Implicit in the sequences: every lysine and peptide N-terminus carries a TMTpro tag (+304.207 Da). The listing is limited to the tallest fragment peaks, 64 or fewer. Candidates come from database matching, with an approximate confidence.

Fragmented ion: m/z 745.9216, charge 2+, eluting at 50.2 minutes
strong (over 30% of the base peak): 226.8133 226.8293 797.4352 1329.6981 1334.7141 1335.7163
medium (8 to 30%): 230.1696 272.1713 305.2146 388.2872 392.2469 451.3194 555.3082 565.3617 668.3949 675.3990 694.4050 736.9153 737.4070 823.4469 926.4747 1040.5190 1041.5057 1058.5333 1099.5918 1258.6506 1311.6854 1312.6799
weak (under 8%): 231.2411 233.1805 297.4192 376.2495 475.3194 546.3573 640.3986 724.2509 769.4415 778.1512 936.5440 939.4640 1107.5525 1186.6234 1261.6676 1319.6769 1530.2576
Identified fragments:
451.3194	y1
565.3617	y2
694.4050	y3
823.4469	y4
1099.5918	y6
392.2469	b1
555.3082	b2
668.3949	b3
797.4352	b4
926.4747	b5
1040.5190	b6
640.3986	a3
769.4415	a4
736.9153	parent-H2O++
737.4070	parent-NH3++
305.2146	intact tag
Best match: SYLEENK
Certainty: very high
Could also be: -
Modifications: only the fixed ones
Error: +0.9 ppm
Share of listed intensity explained: 39%
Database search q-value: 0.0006
From protein: Hydroxymethylbilane synthase (hemC, Q6MHU0)
Measured neutral mass: 1489.829 Da
Order not shown by the fragments: none

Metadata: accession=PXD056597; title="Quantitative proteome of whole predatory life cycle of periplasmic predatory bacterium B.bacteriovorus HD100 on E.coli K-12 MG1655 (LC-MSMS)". The sample was prepared from Bdellovibrio bacteriovorus HD100. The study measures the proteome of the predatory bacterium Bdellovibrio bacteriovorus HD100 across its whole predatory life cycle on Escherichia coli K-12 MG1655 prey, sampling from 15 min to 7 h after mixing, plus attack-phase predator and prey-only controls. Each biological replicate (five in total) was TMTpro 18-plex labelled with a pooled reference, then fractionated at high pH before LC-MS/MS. The sample: strain: HD100 and K-12 MG1655; material: cell pellet; genotype: wild type; medium: Ca/HEPES buffer. Digestion enzyme: trypsin. Note that the instrument was Orbitrap Fusion Lumos.